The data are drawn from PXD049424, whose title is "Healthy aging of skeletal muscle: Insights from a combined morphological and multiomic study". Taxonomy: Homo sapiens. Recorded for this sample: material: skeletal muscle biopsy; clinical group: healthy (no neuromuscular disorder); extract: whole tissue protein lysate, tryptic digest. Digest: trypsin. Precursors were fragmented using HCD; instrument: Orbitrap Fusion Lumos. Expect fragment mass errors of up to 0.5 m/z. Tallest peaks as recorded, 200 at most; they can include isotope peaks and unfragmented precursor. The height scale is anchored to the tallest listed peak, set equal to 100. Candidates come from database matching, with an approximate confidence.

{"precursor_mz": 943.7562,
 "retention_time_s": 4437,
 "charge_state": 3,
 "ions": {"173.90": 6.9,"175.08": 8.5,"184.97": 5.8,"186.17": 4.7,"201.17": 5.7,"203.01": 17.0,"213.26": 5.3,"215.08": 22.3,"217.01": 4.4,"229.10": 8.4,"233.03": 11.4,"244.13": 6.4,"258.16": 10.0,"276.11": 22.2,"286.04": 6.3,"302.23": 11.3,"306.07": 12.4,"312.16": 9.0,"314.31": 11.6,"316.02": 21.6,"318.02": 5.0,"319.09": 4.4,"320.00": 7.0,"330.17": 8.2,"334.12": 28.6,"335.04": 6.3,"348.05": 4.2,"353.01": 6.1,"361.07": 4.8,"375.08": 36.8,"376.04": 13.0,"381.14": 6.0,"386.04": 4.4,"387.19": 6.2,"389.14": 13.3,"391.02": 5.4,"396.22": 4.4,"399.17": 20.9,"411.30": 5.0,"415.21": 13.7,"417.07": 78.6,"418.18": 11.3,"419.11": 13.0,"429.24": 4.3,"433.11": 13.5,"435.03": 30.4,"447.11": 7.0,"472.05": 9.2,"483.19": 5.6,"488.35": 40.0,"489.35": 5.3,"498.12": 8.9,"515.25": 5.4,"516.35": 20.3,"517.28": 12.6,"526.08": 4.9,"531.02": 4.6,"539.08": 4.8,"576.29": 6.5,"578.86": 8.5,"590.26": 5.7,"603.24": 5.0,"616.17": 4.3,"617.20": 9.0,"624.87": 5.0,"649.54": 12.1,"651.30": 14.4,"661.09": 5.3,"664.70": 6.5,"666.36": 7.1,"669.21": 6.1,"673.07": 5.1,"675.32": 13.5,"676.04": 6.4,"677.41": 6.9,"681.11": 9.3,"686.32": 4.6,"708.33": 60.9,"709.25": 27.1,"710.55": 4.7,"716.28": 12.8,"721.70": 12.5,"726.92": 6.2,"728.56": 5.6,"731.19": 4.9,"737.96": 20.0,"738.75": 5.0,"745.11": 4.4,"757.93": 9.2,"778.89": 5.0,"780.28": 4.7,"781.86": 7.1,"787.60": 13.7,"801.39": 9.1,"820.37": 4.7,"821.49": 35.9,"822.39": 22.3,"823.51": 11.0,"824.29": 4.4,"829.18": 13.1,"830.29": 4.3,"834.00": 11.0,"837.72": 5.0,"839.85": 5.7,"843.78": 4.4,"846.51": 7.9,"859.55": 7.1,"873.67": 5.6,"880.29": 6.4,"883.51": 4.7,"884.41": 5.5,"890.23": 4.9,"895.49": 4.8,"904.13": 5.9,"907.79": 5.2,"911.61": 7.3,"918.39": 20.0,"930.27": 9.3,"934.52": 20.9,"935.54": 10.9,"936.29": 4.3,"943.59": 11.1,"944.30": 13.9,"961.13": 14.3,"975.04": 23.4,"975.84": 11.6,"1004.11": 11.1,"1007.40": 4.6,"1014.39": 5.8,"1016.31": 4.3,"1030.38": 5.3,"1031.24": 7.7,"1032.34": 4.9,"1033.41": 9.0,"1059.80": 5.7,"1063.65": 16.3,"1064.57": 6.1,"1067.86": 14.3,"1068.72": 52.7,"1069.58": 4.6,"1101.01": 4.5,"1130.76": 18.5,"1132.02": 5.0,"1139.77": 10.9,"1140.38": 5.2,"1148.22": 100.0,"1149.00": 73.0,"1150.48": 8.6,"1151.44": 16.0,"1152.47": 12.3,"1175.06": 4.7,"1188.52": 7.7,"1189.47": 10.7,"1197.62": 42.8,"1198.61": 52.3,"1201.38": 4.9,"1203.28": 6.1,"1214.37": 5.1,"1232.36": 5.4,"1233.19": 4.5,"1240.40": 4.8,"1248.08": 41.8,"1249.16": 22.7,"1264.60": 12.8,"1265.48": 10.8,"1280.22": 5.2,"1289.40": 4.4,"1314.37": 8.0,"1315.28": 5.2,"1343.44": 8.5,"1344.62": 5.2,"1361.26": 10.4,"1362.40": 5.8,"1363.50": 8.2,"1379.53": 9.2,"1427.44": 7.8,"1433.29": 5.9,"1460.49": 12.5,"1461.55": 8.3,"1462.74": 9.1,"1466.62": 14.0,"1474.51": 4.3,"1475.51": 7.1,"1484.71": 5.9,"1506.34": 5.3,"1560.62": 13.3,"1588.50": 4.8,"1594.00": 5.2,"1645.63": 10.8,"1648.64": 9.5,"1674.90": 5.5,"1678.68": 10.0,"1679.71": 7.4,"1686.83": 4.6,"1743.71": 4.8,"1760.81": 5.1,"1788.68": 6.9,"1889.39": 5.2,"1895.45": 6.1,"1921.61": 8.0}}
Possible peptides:
* DSMTVC[+57.0215]WN[+0.9840]RPDSDGGSEIIGYIVEK, weak
* DSMTVC[+57.0215]WNRPDSDGGSEIIGYIVEK isolated at M+1, very weak
Measured neutral mass: 2828.247 Da
Peak annotations (top candidate): y2 276.11, y3 375.08, y4 488.35, y5 651.30, y6 708.33, y7 821.49, y8 934.52, y9 1063.65, y10 1150.48, y12 1264.60, y13 1379.53, y14 1466.62, y16 1678.68, y17^2 918.39, y19^2 1068.72, y20^2 1148.22, y21^2 1197.62, y23^2 1314.37, b2 203.01, b3 334.12, b4 435.03, b7 880.29, b9 1151.44, b11 1363.50, y2-H2O 258.16, b2-H2O 184.97, b3-H2O 316.02, b4-H2O 417.07, a2 175.08, a3 306.07, y3 iso1 376.04, b4-H2O iso1 418.18, y4 iso1 489.35, y6 iso1 709.25, y7 iso1 822.39, y8 iso1 935.54, y9 iso1 1064.57, b9 iso1 1152.47, y12 iso1 1265.48